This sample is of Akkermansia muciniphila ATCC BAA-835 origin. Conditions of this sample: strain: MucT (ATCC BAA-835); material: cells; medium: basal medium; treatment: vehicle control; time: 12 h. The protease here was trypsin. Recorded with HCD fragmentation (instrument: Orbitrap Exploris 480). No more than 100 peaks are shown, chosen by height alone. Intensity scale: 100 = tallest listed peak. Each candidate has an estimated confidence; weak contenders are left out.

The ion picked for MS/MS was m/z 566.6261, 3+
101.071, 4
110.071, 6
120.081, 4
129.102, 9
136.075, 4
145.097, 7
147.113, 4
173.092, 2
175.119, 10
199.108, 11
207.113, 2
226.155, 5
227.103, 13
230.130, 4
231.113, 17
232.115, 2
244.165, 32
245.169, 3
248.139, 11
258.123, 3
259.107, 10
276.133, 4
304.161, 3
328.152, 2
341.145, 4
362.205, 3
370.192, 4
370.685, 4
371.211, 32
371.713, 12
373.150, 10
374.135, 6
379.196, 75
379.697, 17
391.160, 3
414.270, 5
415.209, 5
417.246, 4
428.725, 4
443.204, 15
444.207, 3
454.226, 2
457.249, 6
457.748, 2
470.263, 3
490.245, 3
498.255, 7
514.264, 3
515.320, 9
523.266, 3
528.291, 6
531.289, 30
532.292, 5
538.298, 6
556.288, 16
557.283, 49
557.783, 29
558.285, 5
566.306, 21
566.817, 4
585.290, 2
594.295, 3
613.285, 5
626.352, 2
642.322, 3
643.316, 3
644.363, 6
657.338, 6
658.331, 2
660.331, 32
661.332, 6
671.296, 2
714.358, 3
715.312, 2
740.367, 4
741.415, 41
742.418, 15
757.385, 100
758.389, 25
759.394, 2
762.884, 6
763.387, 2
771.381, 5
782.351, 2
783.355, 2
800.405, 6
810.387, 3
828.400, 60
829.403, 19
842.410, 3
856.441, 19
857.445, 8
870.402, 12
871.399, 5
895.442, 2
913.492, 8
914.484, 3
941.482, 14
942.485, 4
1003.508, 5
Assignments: 175.119 y1, 304.161 y2, 417.246 y3, 531.289 y4, 660.331 y5, 757.385 y6, 379.196 y6++, 443.204 b4, 556.288 b5, 657.338 b6, 714.358 b7, 771.381 b8, 828.400 b9, 941.482 b10, 514.264 y4-NH3, 642.322 y5-H2O, 370.192 y6-H2O++, 370.685 y6-NH3++, 810.387 b9-H2O, 207.113 a2, 415.209 a4, 528.291 a5, 800.405 a9, 913.492 a10, 199.108 int PE-CO, 227.103 int PE, 341.145 int PEN, 110.071 immonium H, 136.075 immonium Y, 379.697 y6++ M+1, 444.207 b4 M+1, 532.292 y4 M+1, 661.332 y5 M+1, 758.389 y6 M+1, 759.394 y6 M+2, 829.403 b9 M+1, 942.485 b10 M+1
Possible peptides:
  AYAHITGGGLPENLER	0.99
Modified residues: none
Elemental formula: C74H116N22O24
Theoretical neutral mass: 1696.8533 Da
Intensity explained: 52%
Bond coverage: 12 of 15
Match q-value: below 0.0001
Taxon: Akkermansia muciniphila
Order not shown by the fragments: A1-H4
Further peaks fit a co-eluting peptide: QFDPETGLPK, charge 2, m/z 566.29; its peaks: 147.113 y1, 244.165 y2, 276.133 b2, 391.160 b3, 414.270 y4, 515.320 y5, 644.363 y6, 741.415 y7, 856.441 y8, 1003.508 y9